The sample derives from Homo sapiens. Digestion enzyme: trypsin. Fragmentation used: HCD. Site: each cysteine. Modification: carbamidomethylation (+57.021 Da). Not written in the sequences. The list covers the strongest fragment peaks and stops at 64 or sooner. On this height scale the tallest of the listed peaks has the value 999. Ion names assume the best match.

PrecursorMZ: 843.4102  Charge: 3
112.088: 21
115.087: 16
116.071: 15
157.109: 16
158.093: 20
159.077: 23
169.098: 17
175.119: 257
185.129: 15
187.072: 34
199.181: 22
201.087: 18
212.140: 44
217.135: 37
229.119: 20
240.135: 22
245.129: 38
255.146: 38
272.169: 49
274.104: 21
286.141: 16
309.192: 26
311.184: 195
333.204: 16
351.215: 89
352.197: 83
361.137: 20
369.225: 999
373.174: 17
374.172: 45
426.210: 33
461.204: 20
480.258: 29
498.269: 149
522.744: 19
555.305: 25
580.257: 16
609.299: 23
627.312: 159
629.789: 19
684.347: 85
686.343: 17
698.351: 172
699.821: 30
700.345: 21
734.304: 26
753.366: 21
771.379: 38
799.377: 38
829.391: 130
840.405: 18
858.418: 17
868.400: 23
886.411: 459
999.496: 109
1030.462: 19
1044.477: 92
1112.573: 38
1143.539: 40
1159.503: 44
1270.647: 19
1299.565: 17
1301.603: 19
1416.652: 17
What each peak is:
112.088,imm(R-NH3)
157.109,y1-H2O
158.093,y1-NH3
159.077,int SA
175.119,y1
185.129,int AL
187.072,int GE
201.087,int AE
217.135,int PF-CO
229.119,int EV
245.129,int PF
255.146,y2-NH3
272.169,y2
274.104,int SGE
286.141,int GEV
311.184,int PGR
351.215,y3-H2O
352.197,y3-NH3
361.137,int ESSG
369.225,y3
373.174,int SGEV
374.172,int PFE
426.210,b4
461.204,int PFES
480.258,y4-H2O
498.269,y4
555.305,int PGRPF
580.257,b11²⁺
609.299,y5-H2O
627.312,y5
629.789,b12²⁺
684.347,int PGRPFE
698.351,y6
699.821,b14-H2O²⁺
771.379,a7
799.377,b7
829.391,y7
858.418,a8
868.400,b8-H2O
886.411,b8
999.496,y9
1030.462,b10
1112.573,y10
1159.503,b11
1270.647,y12
1416.652,b14
Best match: DPGRPFESSGEVSALLGMAEEPPR (secure)
Share of listed intensity explained: 89%
Backbone bonds with an ion: 15 of 23
Species: Homo sapiens
Order not fixed by the main ion series: D1-R4, P5-E7, S9-G10, S13-A14, L16-G17